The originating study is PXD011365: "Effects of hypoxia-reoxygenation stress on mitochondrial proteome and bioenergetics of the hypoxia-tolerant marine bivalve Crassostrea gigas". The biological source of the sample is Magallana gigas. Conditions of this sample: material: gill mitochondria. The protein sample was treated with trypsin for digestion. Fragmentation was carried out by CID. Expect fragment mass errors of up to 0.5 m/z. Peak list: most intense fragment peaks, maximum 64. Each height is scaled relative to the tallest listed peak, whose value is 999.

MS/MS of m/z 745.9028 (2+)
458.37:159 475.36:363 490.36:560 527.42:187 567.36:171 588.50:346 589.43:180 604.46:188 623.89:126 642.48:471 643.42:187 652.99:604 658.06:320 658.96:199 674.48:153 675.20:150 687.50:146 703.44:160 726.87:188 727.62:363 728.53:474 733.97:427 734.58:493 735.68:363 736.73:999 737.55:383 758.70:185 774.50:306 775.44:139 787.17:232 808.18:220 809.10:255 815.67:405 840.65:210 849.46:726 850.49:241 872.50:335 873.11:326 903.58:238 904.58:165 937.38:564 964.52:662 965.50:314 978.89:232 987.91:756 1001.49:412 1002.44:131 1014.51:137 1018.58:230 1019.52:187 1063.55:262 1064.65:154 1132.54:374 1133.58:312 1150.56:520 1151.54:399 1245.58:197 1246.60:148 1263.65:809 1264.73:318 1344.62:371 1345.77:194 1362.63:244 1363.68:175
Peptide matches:
#1 KVLSVDNMNPFVK	99%
PTMs: none
Chemical formula: C67H111N17O19S
Theoretical neutral mass: 1489.7963 Da
Precursor mass error: -3.5 ppm
Stretches of unproven order: N7-M8, P10-F11
Annotated peaks:
y4	490.36
b5	527.42
y5	604.46
b6	642.48
b6 M+1	643.42
prec-18(2+)	736.73
y7	849.46
y7 M+1	850.49
y8	964.52
y8 M+1	965.50
b9	1001.49
b9 M+1	1002.44
y9	1063.55
y9 M+1	1064.65
y10	1150.56
y10 M+1	1151.54
b11	1245.58
y11	1263.65
y11 M+1	1264.73
b12	1344.62
b12 M+1	1345.77
y12	1362.63
y12 M+1	1363.68